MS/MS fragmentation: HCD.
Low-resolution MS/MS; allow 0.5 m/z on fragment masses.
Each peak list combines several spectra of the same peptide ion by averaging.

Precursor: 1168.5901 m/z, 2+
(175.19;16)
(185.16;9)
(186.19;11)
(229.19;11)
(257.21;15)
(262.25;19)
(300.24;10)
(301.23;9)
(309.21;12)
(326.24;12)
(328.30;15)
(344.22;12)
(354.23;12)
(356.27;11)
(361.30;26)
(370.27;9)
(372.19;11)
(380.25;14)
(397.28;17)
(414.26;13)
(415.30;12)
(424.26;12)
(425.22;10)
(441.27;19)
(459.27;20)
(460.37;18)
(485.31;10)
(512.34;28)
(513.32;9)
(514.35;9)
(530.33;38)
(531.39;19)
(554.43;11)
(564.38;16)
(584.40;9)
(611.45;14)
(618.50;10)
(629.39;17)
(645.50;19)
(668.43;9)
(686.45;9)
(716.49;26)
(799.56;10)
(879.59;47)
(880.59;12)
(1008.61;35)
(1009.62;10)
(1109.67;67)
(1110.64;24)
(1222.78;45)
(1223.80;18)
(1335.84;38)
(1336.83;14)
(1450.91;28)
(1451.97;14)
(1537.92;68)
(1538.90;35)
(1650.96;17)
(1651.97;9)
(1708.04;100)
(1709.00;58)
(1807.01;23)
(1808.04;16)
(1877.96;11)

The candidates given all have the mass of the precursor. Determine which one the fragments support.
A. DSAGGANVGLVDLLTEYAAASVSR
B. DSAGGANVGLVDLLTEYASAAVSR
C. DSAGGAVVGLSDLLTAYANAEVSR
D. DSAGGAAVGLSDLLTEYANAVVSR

The answer is DSAGGAAVGLSDLLTEYANAVVSR, option D. Ion matches (b and y): 6 for A, 6 for B, 6 for C and 24 for D.

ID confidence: firm, 99%
Peak assignments:
- y(16), 1708.04
- y(14), 1537.92
- y(10), 1109.67
- y(16) M+1, 1709.00
- y(8), 879.59
- y(11), 1222.78
- b(7), 530.33
- y(12), 1335.84
- y(9), 1008.61
- y(14) M+1, 1538.90
- y(13), 1450.91
- b(7)-H2O, 512.34
- y(7), 716.49
- y(3), 361.30
- y(10) M+1, 1110.64
- y(17), 1807.01
- b(6), 459.27
- y(6), 645.50
- y(2), 262.25
- y(5), 531.39
- b(6)-H2O, 441.27
- y(4), 460.37
- y(11) M+1, 1223.80
- b(8), 629.39
- y(15), 1650.96
- y(17) M+1, 1808.04
- y(1) or a(2), 175.19
- y(12) M+1, 1336.83
- y(13) M+1, 1451.97
- b(8)-H2O, 611.45
- y(3)-NH3, 344.22
- y(8) M+1, 880.59
- y(18), 1877.96
- b(10), 799.56
- y(9) M+1, 1009.62
- b(9), 686.45
- y(15) M+1, 1651.97
- b(5)-H2O, 370.27
- b(2)-H2O, 185.16
- y(5)-NH3, 514.35
- b(9)-H2O, 668.43
- b(7)-H2O M+1, 513.32